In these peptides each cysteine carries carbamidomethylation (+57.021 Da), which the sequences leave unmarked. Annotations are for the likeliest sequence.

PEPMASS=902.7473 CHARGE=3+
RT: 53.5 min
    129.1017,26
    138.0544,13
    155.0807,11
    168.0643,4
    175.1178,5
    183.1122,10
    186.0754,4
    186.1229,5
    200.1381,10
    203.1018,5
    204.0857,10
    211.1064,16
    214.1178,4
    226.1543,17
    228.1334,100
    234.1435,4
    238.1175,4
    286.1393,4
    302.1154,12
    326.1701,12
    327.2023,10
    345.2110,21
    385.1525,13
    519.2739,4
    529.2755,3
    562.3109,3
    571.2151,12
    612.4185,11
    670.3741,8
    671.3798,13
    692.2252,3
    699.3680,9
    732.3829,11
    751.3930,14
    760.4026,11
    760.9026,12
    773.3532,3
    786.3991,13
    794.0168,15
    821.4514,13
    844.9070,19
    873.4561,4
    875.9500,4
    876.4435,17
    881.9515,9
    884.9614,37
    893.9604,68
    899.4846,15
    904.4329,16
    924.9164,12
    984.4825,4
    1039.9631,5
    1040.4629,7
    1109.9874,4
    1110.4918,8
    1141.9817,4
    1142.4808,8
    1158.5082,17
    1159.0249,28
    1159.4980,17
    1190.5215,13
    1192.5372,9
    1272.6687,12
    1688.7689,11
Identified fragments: y4 (562.31), y5 +H (699.37), y6 +S (786.40), y7 +L (899.48), y14++ (844.91), y15++ +C (924.92), y17++ +TE (1039.96), y19++ +GM[Oxidation] (1141.98), y20++ +P (1190.52), y20+++ (794.02), b2 +LN (228.13), b3 +V (327.20), y1-H2O (129.10), y19-CH4SO++ (1109.99), b2-NH3 (211.11), a2 (200.14), internal PGM[Oxidation] (302.12), y17++ 13C (1040.46), y19-CH4SO++ 13C (1110.49), y19++ 13C (1142.48)
Putative peptide: LNVPGM[Oxidation]TECPSCGEMKLSHRVCK (confidence 0.90)
Mods: oxidation on M6
Calculated mass: 2705.2216 Da
Precursor mass error: -0.6 ppm
Matched intensity: 37%
Bonds covered: 10 of 22
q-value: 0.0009
From protein: Large ribosomal subunit protein bL32 (rpmF, O34687)
Precursor neutral mass: 2705.220 Da
Order not fixed by the main ion series: L1-N2, G5-M6, T7-E8, P10-K16, R20-K23

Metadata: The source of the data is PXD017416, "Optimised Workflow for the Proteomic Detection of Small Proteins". Taxon: Bacillus subtilis subsp. subtilis str. 168. Sample details: strain: 168 trp+; material: cells (intracellular proteins); extract: Lys-C digest; method: Q Exactive, HCD. Fragmentation type: HCD.